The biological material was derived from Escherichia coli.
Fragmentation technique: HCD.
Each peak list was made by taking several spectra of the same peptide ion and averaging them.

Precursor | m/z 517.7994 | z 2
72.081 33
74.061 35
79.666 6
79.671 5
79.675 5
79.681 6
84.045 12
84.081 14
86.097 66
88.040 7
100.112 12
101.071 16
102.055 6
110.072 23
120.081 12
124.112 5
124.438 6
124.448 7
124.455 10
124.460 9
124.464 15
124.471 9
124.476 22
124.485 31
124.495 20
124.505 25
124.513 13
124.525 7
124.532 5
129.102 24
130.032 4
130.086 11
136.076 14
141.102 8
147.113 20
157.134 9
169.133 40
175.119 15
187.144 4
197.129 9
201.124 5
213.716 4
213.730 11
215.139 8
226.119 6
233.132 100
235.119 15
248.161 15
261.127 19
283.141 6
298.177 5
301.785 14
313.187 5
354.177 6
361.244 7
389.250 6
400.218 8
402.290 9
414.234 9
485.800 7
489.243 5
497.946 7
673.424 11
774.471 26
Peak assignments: a2 = 233.132, immonium L/I = 86.097, immonium T = 74.061, y7 = 774.471, y1-H2O = 129.102, y1 = 147.113, b2 = 261.127, immonium Q = 101.071, y2 = 248.161, immonium K-NH3 = 84.081, immonium Q-NH3 = 84.045, y6 = 673.424, y1-NH3 = 130.086, internal-TGI(me)Q = 414.234, b2-CH4SO = 197.129, y3 = 361.244, parent-CH4SO++ = 485.800, internal-GI(me)Q = 313.187, b3-CH4SO = 298.177
Match: M(ox)ITGI(me)QITK - 99%
Elemental formula: C45H83N11O14S | Calculated monoisotopic mass: 1033.5842 Da | Backbone bonds with an ion: 5 of 8 | Protein: Autonomous glycyl radical cofactor (grcA, P68066) | Position in protein: 1-9 | Species: Escherichia coli | Residues whose order the peaks leave open: M1-I2, G4-Q6